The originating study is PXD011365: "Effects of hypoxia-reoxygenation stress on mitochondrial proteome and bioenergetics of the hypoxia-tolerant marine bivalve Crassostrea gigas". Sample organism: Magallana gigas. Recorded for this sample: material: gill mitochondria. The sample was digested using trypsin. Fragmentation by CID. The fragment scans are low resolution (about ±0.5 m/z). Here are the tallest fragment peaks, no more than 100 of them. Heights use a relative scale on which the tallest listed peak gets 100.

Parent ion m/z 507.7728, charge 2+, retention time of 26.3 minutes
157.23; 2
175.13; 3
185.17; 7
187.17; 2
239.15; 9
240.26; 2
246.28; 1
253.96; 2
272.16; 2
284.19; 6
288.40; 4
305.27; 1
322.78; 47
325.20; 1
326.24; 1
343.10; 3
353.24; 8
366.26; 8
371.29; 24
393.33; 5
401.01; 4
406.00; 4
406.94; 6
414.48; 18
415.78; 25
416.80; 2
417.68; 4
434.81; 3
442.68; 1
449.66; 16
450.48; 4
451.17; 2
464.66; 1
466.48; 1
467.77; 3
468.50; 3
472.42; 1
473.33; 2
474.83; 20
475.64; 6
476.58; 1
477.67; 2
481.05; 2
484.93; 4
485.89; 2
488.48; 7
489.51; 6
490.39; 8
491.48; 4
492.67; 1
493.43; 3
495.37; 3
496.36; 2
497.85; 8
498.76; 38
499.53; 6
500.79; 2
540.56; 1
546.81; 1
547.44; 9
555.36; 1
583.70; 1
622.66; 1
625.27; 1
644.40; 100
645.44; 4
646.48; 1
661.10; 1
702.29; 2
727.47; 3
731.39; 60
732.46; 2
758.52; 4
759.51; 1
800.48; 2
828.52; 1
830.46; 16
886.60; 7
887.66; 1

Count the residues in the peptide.
The peptide has 10 residues.

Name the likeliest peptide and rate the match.
1. LAVSPPGM[Oxidation]AR [confident, 99%]

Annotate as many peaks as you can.
y1 (175.13) | y3 (393.33) | y6 (644.40) | y6^2 (322.78) | y7 (731.39) | y7^2 (366.26) | y8 (830.46) | y8^2 (415.78) | b2 (185.17) | b3 (284.19) | b4 (371.29) | b4-H2O (353.24) | y5 or b6-H2O (547.44) | precursor-H2O^2 (498.76) | y6 isotope (645.44) | y7 isotope (732.46)